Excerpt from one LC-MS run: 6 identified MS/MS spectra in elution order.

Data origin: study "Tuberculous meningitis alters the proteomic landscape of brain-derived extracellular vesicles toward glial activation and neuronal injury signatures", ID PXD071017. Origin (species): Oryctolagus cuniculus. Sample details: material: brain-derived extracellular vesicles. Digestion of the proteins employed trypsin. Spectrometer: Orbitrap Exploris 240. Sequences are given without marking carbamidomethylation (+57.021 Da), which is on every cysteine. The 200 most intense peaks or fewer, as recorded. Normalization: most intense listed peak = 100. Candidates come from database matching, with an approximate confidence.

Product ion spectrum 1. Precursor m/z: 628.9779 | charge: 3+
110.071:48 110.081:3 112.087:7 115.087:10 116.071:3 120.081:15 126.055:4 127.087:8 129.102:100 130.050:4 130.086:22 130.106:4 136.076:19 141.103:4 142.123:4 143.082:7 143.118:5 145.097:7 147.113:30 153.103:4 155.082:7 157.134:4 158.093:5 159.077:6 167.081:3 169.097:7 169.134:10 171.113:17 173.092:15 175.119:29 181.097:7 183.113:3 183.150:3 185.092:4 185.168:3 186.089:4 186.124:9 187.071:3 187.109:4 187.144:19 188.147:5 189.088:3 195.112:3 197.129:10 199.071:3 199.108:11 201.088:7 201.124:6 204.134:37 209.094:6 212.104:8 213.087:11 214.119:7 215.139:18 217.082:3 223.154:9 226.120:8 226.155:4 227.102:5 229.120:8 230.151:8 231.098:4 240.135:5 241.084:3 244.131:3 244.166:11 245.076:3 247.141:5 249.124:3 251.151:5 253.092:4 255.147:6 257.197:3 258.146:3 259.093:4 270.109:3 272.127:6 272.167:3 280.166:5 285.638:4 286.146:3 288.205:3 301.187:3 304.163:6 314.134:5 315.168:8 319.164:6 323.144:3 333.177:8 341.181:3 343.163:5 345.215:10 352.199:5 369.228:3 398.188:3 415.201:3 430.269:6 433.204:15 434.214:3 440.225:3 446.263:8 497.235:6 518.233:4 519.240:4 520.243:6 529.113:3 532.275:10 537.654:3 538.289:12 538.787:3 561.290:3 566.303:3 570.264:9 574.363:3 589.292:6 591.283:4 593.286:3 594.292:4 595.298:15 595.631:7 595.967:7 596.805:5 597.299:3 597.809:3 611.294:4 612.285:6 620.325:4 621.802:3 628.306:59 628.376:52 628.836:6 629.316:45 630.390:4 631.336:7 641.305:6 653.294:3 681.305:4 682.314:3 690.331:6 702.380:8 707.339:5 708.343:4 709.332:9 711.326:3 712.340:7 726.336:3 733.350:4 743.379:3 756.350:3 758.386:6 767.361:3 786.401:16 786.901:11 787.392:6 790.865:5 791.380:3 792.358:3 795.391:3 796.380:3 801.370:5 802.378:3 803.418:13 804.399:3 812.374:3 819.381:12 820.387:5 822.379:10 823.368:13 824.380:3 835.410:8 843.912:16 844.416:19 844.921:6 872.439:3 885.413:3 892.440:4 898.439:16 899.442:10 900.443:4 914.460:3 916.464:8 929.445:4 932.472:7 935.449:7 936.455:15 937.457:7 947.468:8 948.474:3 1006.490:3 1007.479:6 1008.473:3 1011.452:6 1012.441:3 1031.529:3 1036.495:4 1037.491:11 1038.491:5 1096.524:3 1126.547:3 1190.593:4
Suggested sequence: TPN(+0.98)GPNLDKKEEDLEGK, good, 95%
Annotation: 147.113: y1 +K | 204.134: y2 +G | 333.177: y3 +E | 446.263: y4 +L | 561.290: y5 +D | 690.331: y6 +E | 819.381: y7 +E | 947.468: y8 +K | 538.289: y9++ +K | 1190.593: y10 +D | 786.401: y14++ | 843.912: y15++ +N(+0.98) | 892.440: y16++ +P | 595.298: y16+++ | 199.108: b2 +TP | 314.134: b3 +N(+0.98) | 129.102: y1-H2O | 130.086: y1-NH3 | 186.124: y2-H2O | 187.109: y2-NH3 | 315.168: y3-H2O | 801.370: y7-H2O | 181.097: b2-H2O | 792.358: b8-H2O | 589.292: b11-H2O++ | 711.326: b13-H2O++ | 171.113: a2 | 270.109: internal PN(+0.98)G | 343.163: internal NLD | 594.292: internal PN(+0.98)GPNL | 130.106: y1-H2O 13C | 538.787: y9++ 13C | 595.631: y16+++ 13C | 595.967: y16+++ 13C2 | 786.901: y14++ 13C | 802.378: y7-H2O 13C | 820.387: y7 13C | 844.416: y15++ 13C | 844.921: y15++ 13C2 | 948.474: y8 13C

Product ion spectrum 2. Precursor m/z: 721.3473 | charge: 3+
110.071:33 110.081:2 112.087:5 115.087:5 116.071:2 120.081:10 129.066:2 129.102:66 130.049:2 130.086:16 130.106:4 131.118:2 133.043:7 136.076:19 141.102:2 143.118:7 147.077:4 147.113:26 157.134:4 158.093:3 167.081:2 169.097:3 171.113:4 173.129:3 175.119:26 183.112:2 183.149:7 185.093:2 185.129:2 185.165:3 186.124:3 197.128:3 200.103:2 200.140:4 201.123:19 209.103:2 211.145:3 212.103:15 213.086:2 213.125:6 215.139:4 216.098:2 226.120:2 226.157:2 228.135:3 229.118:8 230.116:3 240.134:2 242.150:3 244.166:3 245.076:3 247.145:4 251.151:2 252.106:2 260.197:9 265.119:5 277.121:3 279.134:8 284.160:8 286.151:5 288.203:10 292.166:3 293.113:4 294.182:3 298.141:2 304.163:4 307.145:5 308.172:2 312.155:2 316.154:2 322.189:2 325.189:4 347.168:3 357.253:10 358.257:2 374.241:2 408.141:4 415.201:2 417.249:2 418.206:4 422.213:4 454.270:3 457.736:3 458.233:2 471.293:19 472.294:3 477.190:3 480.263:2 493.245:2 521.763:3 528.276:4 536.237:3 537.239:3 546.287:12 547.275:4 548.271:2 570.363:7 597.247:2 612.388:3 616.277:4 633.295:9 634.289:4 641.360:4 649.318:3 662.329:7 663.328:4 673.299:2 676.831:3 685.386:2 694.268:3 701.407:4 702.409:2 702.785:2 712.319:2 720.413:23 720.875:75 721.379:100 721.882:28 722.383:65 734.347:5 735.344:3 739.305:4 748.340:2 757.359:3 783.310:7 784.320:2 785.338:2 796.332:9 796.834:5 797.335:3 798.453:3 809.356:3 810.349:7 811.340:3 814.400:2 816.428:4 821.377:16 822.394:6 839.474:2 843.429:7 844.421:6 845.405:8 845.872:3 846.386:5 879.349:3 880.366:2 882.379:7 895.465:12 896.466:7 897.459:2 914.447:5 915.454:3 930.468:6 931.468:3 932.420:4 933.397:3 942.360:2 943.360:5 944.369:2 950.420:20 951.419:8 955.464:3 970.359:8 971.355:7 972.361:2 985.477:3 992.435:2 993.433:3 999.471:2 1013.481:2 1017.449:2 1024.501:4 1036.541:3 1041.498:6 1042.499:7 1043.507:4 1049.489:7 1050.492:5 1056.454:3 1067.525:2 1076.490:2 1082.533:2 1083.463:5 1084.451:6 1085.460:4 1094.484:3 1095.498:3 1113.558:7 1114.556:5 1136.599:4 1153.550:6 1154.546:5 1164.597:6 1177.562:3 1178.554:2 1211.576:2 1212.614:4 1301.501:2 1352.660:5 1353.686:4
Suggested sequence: KAEGAALSN(+0.98)AAGAVESTSQAGDR, good, 95%
Annotation: 175.119: y1 +R | 347.168: y3 +GD | 418.206: y4 +A | 633.295: y6 +SQ | 734.347: y7 +T | 821.377: y8 +S | 950.420: y9 +E | 1049.489: y10 +V | 1177.562: y12 +GA | 200.140: b2 +KA | 528.276: b6 | 641.360: b7 +L | 843.429: b9 +SN(+0.98) | 422.213: b9++ | 914.447: b10 +A | 457.736: b10++ | 985.477: b11 +A | 493.245: b11++ | 1042.499: b12 +G | 521.763: b12++ | 1113.558: b13 +A | 1212.614: b14 +V | 158.093: y1-NH3 | 265.119: y5-NH3++ | 616.277: y6-NH3 | 932.420: y9-H2O | 933.397: y9-NH3 | 809.356: y17-NH3++ | 183.112: b2-NH3 | 312.155: b3-NH3 | 185.093: b4-NH3++ | 1024.501: b12-H2O | 548.271: b13-H2O++ | 662.329: b15-H2O++ | 200.103: internal GAA | 228.135: internal GAV | 298.141: internal LSN(+0.98)-H2O | 316.154: internal LSN(+0.98) | 112.087: imm(R-NH3) | 735.344: y7 13C | 915.454: b10 13C | 951.419: y9 13C | 1043.507: b12 13C | 1050.492: y10 13C | 1114.556: b13 13C

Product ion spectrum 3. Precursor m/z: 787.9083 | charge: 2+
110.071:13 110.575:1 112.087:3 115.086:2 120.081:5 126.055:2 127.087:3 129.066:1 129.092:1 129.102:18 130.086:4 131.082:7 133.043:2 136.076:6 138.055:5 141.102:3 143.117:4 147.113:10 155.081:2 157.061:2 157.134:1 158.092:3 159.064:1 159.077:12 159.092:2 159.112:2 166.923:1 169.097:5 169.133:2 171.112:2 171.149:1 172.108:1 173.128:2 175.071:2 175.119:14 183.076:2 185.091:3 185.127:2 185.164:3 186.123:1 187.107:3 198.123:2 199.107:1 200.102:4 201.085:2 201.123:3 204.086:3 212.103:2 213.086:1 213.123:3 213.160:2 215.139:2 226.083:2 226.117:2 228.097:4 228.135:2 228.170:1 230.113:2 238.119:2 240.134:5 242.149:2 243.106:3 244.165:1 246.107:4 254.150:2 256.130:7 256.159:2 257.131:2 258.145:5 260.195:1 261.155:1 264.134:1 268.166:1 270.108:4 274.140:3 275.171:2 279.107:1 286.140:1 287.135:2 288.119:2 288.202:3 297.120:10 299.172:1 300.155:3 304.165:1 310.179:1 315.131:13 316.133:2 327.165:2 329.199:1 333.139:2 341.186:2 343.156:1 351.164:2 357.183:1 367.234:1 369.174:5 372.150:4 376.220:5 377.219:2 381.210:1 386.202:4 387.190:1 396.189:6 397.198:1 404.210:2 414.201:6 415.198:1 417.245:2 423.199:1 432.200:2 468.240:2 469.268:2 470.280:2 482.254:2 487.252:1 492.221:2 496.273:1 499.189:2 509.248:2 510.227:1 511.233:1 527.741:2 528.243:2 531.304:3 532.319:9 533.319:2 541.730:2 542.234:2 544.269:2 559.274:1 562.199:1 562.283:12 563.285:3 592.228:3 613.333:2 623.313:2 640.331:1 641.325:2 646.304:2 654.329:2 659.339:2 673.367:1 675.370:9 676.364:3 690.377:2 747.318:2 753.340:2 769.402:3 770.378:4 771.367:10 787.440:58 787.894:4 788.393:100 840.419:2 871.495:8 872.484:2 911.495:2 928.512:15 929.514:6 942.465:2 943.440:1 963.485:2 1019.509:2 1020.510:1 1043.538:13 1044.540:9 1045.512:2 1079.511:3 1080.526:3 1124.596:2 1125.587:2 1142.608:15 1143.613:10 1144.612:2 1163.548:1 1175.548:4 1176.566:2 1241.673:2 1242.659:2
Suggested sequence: SASSVVDGPVLGETQK selected as M+1, firm, 99%
Annotation: 147.113: y1 +K | 275.171: y2 +Q | 376.220: y3 +T | 562.283: y5 +GE | 675.370: y6 +L | 871.495: y8 +PV | 928.512: y9 +G | 1043.538: y10 +D | 1142.608: y11 +V | 1241.673: y12 +V | 159.077: b2 +SA | 246.107: b3 +S | 333.139: b4 +S | 646.304: b7 +VVD | 129.102: y1-H2O | 130.086: y1-NH3 | 258.145: y2-NH3 | 487.252: y4-H2O | 544.269: y5-H2O | 911.495: y9-NH3 | 1124.596: y11-H2O | 228.097: b3-H2O | 315.131: b4-H2O | 414.201: b5-H2O | 131.082: a2 | 254.150: internal GPV | 256.130: internal SSV-H2O | 270.108: internal DGP | 274.140: internal SSV | 288.119: internal GET | 300.155: internal LGE | 367.234: internal GPVL | 257.131: internal SSV-H2O 13C | 316.133: b4-H2O 13C | 377.219: y3 13C | 563.285: y5 13C | 929.514: y9 13C | 1044.540: y10 13C | 1143.613: y11 13C | 1144.612: y11 13C2

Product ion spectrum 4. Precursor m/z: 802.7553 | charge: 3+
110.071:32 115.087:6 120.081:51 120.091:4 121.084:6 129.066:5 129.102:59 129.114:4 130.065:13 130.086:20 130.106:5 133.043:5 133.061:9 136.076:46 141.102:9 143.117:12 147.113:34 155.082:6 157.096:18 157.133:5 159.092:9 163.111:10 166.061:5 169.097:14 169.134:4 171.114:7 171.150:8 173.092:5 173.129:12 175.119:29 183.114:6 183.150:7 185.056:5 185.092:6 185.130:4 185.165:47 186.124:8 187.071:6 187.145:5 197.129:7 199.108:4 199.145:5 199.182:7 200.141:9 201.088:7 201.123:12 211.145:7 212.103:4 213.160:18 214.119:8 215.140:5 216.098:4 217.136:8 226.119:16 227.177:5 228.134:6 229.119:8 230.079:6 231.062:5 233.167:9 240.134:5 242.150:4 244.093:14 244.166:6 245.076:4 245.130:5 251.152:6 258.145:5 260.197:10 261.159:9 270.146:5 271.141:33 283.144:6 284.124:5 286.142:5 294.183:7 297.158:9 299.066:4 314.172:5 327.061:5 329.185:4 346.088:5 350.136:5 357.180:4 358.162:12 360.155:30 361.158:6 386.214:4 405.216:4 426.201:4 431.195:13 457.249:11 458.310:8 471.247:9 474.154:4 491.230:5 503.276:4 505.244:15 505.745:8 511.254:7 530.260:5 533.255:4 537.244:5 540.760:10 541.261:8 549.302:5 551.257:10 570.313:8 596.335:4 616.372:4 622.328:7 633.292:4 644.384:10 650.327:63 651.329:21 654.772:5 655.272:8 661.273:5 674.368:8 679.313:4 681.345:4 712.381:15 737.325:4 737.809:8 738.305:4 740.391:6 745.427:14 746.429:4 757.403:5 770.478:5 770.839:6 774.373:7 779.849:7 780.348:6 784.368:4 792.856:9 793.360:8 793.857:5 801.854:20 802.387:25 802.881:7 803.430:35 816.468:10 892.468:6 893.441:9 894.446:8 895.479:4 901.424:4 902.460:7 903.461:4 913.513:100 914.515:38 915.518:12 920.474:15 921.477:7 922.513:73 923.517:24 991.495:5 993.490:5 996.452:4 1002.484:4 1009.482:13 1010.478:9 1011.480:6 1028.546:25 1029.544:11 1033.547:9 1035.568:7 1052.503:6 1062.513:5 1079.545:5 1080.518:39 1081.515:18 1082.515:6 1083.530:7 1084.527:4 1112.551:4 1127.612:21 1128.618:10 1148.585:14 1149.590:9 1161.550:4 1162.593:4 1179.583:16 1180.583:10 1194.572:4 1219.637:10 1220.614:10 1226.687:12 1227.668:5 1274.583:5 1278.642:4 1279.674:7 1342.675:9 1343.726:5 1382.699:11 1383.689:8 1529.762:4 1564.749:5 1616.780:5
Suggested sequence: IHGQDVPFDAVVVDPATGEGLIR selected as M+1, firm, 99%
Annotation: 175.119: y1 +R | 458.310: y4 +GLI | 294.183: y5++ +E | 644.384: y6 +G | 745.427: y7 +T | 816.468: y8 +A | 913.513: y9 +P | 1028.546: y10 +D | 1127.612: y11 +V | 1226.687: y12 +V | 251.152: b2 +IH | 551.257: b5 +GQD | 650.327: b6 +V | 1009.482: b9 +PFD | 505.244: b9++ | 1080.518: b10 +A | 540.760: b10++ | 1179.583: b11 +V | 1278.642: b12 +V | 533.255: b5-H2O | 633.292: b6-NH3 | 1062.513: b10-H2O | 244.093: internal GEG | 270.146: internal PAT | 284.124: internal DPA | 286.142: internal DAV | 314.172: internal VVD | 357.180: internal GEGL | 360.155: internal PFD | 431.195: internal PFDA | 110.071: imm(H) | 120.081: imm(F) | 129.114: imm(R) | 121.084: imm(F) 13C | 361.158: internal PFD 13C | 505.745: b9++ 13C | 541.261: b10++ 13C | 651.329: b6 13C | 746.429: y7 13C | 914.515: y9 13C | 915.518: y9 13C2 | 1010.478: b9 13C | 1011.480: b9 13C2 | 1029.544: y10 13C | 1081.515: b10 13C | 1082.515: b10 13C2 | 1128.618: y11 13C | 1180.583: b11 13C

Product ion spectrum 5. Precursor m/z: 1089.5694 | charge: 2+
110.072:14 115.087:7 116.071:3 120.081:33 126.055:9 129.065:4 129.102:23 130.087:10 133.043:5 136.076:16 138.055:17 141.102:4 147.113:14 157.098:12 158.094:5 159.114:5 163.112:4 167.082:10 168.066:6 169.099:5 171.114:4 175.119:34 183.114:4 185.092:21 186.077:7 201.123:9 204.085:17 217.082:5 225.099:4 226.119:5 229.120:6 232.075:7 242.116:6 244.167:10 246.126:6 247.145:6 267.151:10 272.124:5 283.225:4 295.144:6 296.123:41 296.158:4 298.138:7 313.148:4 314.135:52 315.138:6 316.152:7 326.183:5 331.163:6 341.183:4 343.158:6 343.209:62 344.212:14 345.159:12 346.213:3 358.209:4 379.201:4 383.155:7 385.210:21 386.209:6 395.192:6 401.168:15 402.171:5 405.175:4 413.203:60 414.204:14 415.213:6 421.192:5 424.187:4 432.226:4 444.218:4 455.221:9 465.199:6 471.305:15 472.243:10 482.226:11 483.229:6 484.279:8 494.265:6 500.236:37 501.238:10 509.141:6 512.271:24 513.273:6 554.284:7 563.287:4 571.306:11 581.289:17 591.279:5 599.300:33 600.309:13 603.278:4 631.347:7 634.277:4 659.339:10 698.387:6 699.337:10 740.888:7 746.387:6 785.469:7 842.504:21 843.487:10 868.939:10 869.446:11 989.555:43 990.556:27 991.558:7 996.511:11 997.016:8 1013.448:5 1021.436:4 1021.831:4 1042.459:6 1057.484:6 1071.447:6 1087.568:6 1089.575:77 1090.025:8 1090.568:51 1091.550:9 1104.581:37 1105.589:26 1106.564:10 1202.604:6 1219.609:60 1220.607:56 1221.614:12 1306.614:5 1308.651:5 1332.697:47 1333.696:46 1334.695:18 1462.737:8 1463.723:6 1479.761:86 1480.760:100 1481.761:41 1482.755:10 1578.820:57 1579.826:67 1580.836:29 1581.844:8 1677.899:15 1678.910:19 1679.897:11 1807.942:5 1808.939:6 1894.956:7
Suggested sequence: VSPSEVVFLDDFGSNLKPAR selected as M+1, firm, 99%
Annotation: 175.119: y1 +R | 343.209: y3 +PA | 471.305: y4 +K | 785.469: y7 +SNL | 989.555: y9 +FG | 1104.581: y10 +D | 1219.609: y11 +D | 1332.697: y12 +L | 1479.761: y13 +F | 1578.820: y14 +V | 1677.899: y15 +V | 500.236: b5 | 599.300: b6 +V | 158.094: y1-NH3 | 326.183: y3-NH3 | 1462.737: y13-NH3 | 169.099: b2-H2O | 482.226: b5-H2O | 581.289: b6-H2O | 159.114: a2 | 472.243: a5 | 571.306: a6 | 272.124: internal SPS | 296.123: internal PSE-H2O | 298.138: internal SEV-H2O | 314.135: internal PSE | 316.152: internal SEV | 346.213: internal VVF | 401.168: internal SPSE | 413.203: internal PSEV | 512.271: internal PSEVV | 659.339: internal PSEVVF | 120.081: imm(F) | 315.138: internal PSE 13C | 344.212: y3 13C | 402.171: internal SPSE 13C | 414.204: internal PSEV 13C | 483.229: b5-H2O 13C | 501.238: b5 13C | 513.273: internal PSEVV 13C | 600.309: b6 13C | 990.556: y9 13C | 991.558: y9 13C2 | 1105.589: y10 13C | 1220.607: y11 13C | 1221.614: y11 13C2 | 1333.696: y12 13C | 1334.695: y12 13C2 | 1480.760: y13 13C | 1481.761: y13 13C2 | 1482.755: y13 13C3 | 1579.826: y14 13C | 1580.836: y14 13C2 | 1581.844: y14 13C3 | 1678.910: y15 13C

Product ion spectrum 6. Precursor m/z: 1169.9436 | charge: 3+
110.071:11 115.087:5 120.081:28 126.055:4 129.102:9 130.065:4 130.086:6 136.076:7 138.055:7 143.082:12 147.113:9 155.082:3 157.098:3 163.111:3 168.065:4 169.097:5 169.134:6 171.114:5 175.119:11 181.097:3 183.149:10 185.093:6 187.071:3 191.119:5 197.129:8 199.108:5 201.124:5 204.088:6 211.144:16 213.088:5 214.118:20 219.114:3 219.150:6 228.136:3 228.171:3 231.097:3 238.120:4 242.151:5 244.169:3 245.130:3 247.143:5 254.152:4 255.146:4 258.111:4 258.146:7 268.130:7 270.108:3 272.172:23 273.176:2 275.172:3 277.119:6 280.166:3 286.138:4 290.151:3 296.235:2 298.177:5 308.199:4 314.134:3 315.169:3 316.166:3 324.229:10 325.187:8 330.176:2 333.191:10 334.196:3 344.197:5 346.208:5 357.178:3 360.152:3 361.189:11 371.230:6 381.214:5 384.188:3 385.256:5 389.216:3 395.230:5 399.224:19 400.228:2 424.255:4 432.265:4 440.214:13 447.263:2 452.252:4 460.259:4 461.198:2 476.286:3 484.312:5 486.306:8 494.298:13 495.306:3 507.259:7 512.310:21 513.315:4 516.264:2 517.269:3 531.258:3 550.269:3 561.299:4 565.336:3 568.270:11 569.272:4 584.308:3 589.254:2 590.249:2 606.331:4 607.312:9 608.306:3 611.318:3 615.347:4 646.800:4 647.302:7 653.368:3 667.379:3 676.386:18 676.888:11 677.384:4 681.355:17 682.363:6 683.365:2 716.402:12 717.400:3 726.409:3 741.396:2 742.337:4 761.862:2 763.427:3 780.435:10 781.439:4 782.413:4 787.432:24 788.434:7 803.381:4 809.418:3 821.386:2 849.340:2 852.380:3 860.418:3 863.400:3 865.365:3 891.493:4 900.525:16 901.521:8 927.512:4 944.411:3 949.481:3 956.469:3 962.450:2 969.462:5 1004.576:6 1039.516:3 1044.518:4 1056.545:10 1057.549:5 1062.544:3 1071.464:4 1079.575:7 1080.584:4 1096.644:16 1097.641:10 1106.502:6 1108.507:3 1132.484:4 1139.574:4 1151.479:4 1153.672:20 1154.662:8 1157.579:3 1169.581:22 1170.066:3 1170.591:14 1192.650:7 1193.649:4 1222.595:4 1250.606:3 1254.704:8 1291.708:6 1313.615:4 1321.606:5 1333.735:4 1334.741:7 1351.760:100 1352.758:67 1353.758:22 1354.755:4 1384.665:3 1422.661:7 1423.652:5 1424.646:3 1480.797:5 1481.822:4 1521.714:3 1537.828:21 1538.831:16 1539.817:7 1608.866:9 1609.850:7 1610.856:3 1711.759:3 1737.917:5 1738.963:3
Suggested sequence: TSPLLPVQDGAIVFETTEAGEPTGPVLATETLPR selected as M+1, firm, 98%
Annotation: 175.119: y1 +R | 272.172: y2 +P | 385.256: y3 +L | 486.306: y4 +T | 615.347: y5 +E | 716.402: y6 +T | 787.432: y7 +A | 900.525: y8 +L | 1096.644: y10 +PV | 1153.672: y11 +G | 1254.704: y12 +T | 1351.760: y13 +P | 676.386: y13++ | 1480.797: y14 +E | 1537.828: y15 +G | 1608.866: y16 +A | 1737.917: y17 +E | 286.138: b3 +TSP | 399.224: b4 +L | 512.310: b5 +L | 1079.575: b11 | 1192.650: b12 +I | 1291.708: b13 +V | 255.146: y2-NH3 | 1333.735: y13-H2O | 1334.741: y13-NH3 | 667.379: y13-H2O++ | 268.130: b3-H2O | 381.214: b4-H2O | 494.298: b5-H2O | 1062.544: b11-NH3 | 258.146: a3 | 371.230: a4 | 484.312: a5 | 155.082: internal GP | 157.098: internal SP-CO | 169.134: internal PV-CO | 171.114: internal PT-CO | 181.097: internal PT-H2O | 183.149: internal PL-CO | 185.093: internal SP | 187.071: internal GE | 197.129: internal PV | 199.108: internal PT | 211.144: internal PL | 213.088: internal ET-H2O | 219.150: internal VF-CO | 228.136: internal VQ | 231.097: internal ET | 242.151: internal GAI | 247.143: internal VF | 254.152: internal GPV | 258.111: internal EAG | 277.119: internal FE | 280.166: internal SPL-H2O | 298.177: internal SPL | 324.229: internal PLL | 325.187: internal PVQ | 357.178: internal DGAI | 440.214: internal PVQD | 452.252: internal PTGPV | 565.336: internal PTGPVL | 568.270: internal PVQDGA | 120.081: imm(F) | 273.176: y2 13C | 400.228: b4 13C | 495.306: b5-H2O 13C | 513.315: b5 13C | 569.272: internal PVQDGA 13C | 676.888: y13++ 13C | 717.400: y6 13C | 788.434: y7 13C | 901.521: y8 13C | 1080.584: b11 13C | 1097.641: y10 13C | 1193.649: b12 13C | 1352.758: y13 13C | 1353.758: y13 13C2 | 1354.755: y13 13C3 | 1538.831: y15 13C